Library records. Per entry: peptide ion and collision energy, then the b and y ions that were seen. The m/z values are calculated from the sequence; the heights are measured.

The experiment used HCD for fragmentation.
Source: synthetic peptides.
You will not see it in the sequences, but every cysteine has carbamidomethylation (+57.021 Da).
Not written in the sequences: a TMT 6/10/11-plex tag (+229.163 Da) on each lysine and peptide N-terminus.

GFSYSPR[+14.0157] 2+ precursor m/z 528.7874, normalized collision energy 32
771.387=100 "b5"
189.135=62 "y1"
684.355=30 "b4"
521.292=23 "b3"
770.383=18 "y6"
623.315=17 "y5"
287.192=14 "b1"
286.187=13 "y2"
434.260=13 "b2"
868.440=10 "b6"
536.283=7 "y4"
373.219=6 "y3"

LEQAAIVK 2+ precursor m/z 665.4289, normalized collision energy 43
600.355=100 "b3"
472.297=99 "b2"
671.393=85 "b4"
343.254=78 "b1"
376.276=64 "y1"
742.430=62 "b5"
475.344=43 "y2"
588.428=13 "y3"
659.465=11 "y4"
855.514=10 "b6"
730.502=7 "y5"
858.561=2 "y6"
954.582=2 "b7"
987.604=2 "y7"

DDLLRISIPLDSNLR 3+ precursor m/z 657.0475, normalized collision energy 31
740.932=100 "b11++"
489.278=57 "y4"
755.459=50 "y13++"
814.442=38 "y7"
841.470=28 "b13++"
460.224=27 "b2"
578.350=26 "b8++"
421.750=21 "b5++"
175.119=14 "y1"
812.973=13 "y14++"
898.012=12 "b14++"
407.725=10 "y7++"
1127.642=9 "y10"
784.448=8 "b12++"
1014.558=8 "y9"
345.197=7 "b1"
521.808=7 "b7++"
573.308=7 "b3"
683.419=7 "b10++"
642.375=6 "y11++"
604.305=5 "y5"
686.392=5 "b4"
842.493=5 "b5"
927.526=4 "y8"
1155.693=4 "b8"
288.203=3 "y2"
478.292=3 "b6++"
698.917=2 "y12++"
717.389=2 "y6"

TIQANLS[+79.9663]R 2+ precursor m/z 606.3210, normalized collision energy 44
175.119=100 "y1"
331.218=93 "b1"
572.361=91 "b3"
444.302=72 "b2"
643.398=45 "b4"
757.441=35 "b5"

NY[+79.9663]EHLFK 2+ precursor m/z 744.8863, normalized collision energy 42
376.276=100 "y1"
523.344=93 "y2"
344.213=77 "b1"
853.344=56 "b4"
716.285=52 "b3"
636.428=45 "y3"
587.243=32 "b2"
966.428=17 "b5"
427.176=12 "b4++"
902.530=5 "y5"
1113.497=5 "b6"
1145.559=4 "y6"
387.247=3 "y4++"
573.283=2 "y6++"

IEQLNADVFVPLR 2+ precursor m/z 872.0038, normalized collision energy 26
730.461=100 "y6"
1013.547=66 "b7"
385.256=47 "y3"
343.254=45 "b1"
472.297=38 "b2"
175.119=22 "y1"
1358.752=20 "b10"
600.355=18 "b3"
713.440=18 "b4"
1400.753=17 "y12"
1271.711=11 "y11"
827.482=10 "b5"
1030.568=10 "y9"
631.393=9 "y5"
1259.683=9 "b9"
484.324=8 "y4"
916.525=7 "y8"
1112.615=7 "b8"
1143.652=7 "y10"
845.488=6 "y7"
898.520=6 "b6"
288.203=5 "y2"
1568.889=4 "b12"

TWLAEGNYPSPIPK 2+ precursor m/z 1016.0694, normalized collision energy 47
473.328=100 "y2"
331.218=96 "b1"
517.297=50 "b2"
630.381=30 "b3"
376.276=29 "y1"
701.418=19 "b4"
830.461=10 "b5"
1001.525=9 "b7"
887.482=8 "b6"
683.465=2 "y4"
1164.589=1 "b8"

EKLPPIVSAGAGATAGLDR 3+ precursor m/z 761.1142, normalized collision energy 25
618.410=100 "b7++"
568.876=75 "b6++"
888.453=75 "y10"
415.281=50 "b3++"
661.926=50 "b8++"
697.445=50 "b9++"
725.955=50 "b10++"
726.894=50 "y16++"
1046.522=50 "y12"
463.807=25 "b4++"
789.985=25 "b12++"
829.555=25 "b3"

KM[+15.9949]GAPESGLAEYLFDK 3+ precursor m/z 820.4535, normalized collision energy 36
376.276=100 "y1"
638.371=79 "y3"
491.303=44 "y2"
751.455=39 "y4"
616.839=37 "b8++"
773.421=30 "b11++"
673.381=28 "b9++"
708.900=24 "b10++"
914.518=21 "y5"
431.765=19 "b4++"
544.812=14 "b6++"
1043.561=12 "y6"
588.328=10 "b7++"
1114.598=10 "y7"
587.428=9 "b1"
854.953=7 "b12++"
862.522=6 "b4"
396.246=5 "b3++"
294.218=3 "b1++"
367.735=2 "b2++"
911.495=2 "b13++"
1284.704=2 "y9"
319.689=1 "y3++"
791.485=1 "b3"
1042.542=1 "b15++"
1227.682=1 "y8"
1371.736=1 "y10"